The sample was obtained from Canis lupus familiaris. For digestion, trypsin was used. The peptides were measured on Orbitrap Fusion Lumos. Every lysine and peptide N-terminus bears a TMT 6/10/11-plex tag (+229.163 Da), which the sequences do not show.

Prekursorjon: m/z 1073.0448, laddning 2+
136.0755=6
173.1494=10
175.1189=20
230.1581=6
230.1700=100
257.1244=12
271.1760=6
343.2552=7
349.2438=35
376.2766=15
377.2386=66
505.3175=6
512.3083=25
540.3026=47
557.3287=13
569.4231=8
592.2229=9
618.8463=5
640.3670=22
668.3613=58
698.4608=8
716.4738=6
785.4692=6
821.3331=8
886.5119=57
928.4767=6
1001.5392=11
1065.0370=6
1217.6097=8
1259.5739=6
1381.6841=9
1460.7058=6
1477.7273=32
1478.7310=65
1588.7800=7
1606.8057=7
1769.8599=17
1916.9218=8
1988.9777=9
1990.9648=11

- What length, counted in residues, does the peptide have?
  A total of 15 residues.

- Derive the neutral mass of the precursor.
  2144.075 Da, i.e. (m/z − 1.00728) × 2.

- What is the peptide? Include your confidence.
  FYQPYSEDTQQQIIR, probability 0.99

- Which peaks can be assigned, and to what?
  {"whole tag": 230.1700, "b1": 377.2386, "b3": 668.3613, "y7": 886.5119, "b2": 540.3026, "a1": 349.2438, "y12": 1477.7273, "a2": 512.3083, "a3": 640.3670, "y1": 175.1189, "internal QQ": 257.1244, "y8": 1001.5392, "internal PYSED": 592.2229, "y10": 1217.6097, "b5": 928.4767, "b8": 1259.5739, "y12-NH3": 1460.7058, "Imm-Y": 136.0755, "y6": 785.4692, "y2-NH3": 271.1760}

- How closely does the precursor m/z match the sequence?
  Using the theoretical m/z of 1073.0443, one obtains an error of +0.4 ppm.

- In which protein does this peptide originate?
  AP complex mu/sigma subunit domain-containing protein (A0A8C0YWY8), residues 89 to 103; number of other genes with the same peptide: 2.

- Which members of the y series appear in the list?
  y1, y6, y7, y8, y10 and y12.

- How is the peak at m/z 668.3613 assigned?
  m/z 668.3613: b3, the first 3 residues (FYQ), charge 1+.